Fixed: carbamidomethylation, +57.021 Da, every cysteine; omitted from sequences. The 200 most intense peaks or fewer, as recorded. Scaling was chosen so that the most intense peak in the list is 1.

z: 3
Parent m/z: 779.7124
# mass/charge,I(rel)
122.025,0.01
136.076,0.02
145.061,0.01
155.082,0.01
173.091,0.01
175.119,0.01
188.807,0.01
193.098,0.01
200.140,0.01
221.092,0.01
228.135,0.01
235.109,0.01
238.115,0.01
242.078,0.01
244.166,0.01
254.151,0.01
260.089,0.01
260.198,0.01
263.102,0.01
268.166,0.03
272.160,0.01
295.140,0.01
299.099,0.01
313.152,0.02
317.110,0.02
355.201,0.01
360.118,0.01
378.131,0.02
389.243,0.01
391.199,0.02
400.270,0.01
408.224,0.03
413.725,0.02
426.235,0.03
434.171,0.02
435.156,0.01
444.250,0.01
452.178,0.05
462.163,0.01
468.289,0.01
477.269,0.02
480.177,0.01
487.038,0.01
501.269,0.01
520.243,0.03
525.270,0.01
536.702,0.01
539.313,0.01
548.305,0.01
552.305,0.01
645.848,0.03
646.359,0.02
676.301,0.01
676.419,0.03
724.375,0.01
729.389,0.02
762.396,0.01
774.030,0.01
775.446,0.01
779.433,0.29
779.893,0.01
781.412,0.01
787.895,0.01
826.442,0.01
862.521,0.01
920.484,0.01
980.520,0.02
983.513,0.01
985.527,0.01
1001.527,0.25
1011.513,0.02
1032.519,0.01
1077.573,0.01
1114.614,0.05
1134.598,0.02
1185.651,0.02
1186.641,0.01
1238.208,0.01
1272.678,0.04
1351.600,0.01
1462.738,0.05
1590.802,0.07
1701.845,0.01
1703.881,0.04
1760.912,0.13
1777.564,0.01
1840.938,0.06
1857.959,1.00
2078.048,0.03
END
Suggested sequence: GSDGYPGLQGDRGPPGPPGLTGER
Reliability: near certain, 99%
Modifications: none; Error: +0.4 ppm; Matched intensity: 63%; Bonds covered: 15 of 23; Taxon: Trichoplusia ni; Residues the ladder does not order: G1-S2, G10-D11, P15-G16, P18-E23
Peak labels: 136.076 (imm(Y)); 145.061 (b_2); 155.082 (internal PG); 175.119 (y_1); 193.098 (internal GY-CO); 221.092 (internal GY); 242.078 (b_3-H2O); 254.151 (internal GLT-H2O); 260.089 (b_3); 268.166 (internal PGL); 272.160 (internal GLT); 299.099 (b_4-H2O); 317.110 (b_4); 413.725 (y_8(2+)); 426.235 (internal PGLTG); 452.178 (a_5); 462.163 (b_5-H2O); 480.177 (b_5); 645.848 (y_13(2+)); 729.389 (y_7); 774.030 (precursor-NH3(3+)); 826.442 (y_8); 920.484 (y_19-H2O(2+)); 980.520 (y_10); 1077.573 (y_11); 1134.598 (y_12); 1272.678 (y_13-H2O); 1462.738 (y_15); 1590.802 (y_16); 1703.881 (y_17); 1760.912 (y_18); 1840.938 (y_19-NH3); 1857.959 (y_19); 2078.048 (y_21)

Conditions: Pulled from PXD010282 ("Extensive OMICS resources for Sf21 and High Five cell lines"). Species listed for the study: Spodoptera frugiperda and Trichoplusia ni. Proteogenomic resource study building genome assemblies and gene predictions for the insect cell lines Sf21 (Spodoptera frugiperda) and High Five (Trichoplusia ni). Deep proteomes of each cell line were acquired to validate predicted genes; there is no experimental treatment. Sample details: strain: High Five; material: cells; extract: tryptic peptides, high pH reversed-phase prefractionated; method: MaxQuant Andromeda peak list, HCD FTMS. Peptides were produced with trypsin as the protease. These are deconvoluted peaks, so an ion of higher charge, the precursor included, can appear at its 1+ m/z.